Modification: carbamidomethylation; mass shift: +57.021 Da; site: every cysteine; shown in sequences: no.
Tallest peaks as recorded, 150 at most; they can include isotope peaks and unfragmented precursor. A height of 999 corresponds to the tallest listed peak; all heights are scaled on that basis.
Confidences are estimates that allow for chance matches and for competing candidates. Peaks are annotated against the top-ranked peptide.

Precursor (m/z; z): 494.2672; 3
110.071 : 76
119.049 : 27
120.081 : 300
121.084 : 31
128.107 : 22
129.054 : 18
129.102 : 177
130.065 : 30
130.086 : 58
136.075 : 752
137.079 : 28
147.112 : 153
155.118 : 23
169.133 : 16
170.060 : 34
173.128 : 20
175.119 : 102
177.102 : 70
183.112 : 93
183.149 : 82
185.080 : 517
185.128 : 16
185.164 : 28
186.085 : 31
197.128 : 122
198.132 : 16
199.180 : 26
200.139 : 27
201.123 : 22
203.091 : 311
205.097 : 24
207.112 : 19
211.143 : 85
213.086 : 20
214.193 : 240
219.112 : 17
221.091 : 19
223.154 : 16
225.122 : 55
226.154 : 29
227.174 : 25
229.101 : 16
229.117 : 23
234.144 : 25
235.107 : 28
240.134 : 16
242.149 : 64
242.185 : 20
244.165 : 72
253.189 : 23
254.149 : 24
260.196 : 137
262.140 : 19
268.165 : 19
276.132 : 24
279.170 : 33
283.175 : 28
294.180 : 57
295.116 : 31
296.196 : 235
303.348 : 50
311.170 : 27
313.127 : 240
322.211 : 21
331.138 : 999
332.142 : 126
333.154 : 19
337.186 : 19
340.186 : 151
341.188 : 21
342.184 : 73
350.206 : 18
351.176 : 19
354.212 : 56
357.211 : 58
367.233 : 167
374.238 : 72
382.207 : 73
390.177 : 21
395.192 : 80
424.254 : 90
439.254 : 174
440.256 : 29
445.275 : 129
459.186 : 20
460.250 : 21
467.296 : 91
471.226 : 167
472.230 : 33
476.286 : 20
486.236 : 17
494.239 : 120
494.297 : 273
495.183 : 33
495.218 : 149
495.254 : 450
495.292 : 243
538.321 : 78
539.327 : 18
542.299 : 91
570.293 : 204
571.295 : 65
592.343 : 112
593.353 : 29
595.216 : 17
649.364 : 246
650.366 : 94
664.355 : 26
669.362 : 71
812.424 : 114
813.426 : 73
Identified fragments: F immonium 120.081 | F immonium M+1 121.084 | y_1-H2O 129.102 | y_1-NH3 130.086 | Y immonium 136.075 | Y immonium M+1 137.079 | y_1 147.112 | b_2 229.101 | y_2-H2O 242.185 | y_2 260.196 | int(GFA) 276.132 | int(FAN) 333.154 | int(PLE) 340.186 | int(PLE) M+1 341.188 | b_3 342.184 | y_3-NH3 357.211 | y_3 374.238 | int(GFAN) 390.177 | int(PLEV) 439.254 | int(PLEV) M+1 440.256 | y_4 445.275 | b_4 471.226 | b_4 M+1 472.230 | int(PLEVV) 538.321 | int(PLEVV) M+1 539.327 | a_5 542.299 | b_5 570.293 | b_5 M+1 571.295 | y_5 592.343 | y_6 649.364 | y_6 M+1 650.366 | b_6 669.362 | y_7 812.424 | y_7 M+1 813.426
Candidate: MPLEVVYGFANLK
Confidence: weak
Lower-ranked matches: MPIEVVYGFANLK (weak)
Precursor neutral mass: 1479.780 Da

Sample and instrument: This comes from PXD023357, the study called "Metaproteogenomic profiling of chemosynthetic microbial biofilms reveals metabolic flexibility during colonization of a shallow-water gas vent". Metaproteogenomic study of filamentous chemosynthetic microbial biofilms at a shallow-water CO2/H2S gas vent, comparing a young biofilm (grown 4 days on glass slides) with an established filament community on rocks. One sample of each stage was analysed by label-free metaproteomics, with metagenomes used for protein identification. Recorded for this sample: organism: microbial mat metagenome (Epsilon- and Gammaproteobacteria); material: filamentous microbial biofilm; setting: shallow-water marine gas vent, about 3 m depth; extract: total protein, Laemmli buffer and urea, in-gel trypsin digest; method: label-free nanoLC-MS/MS, C18, Q Exactive HF, data-dependent acquisition. The enzyme used for digestion was trypsin.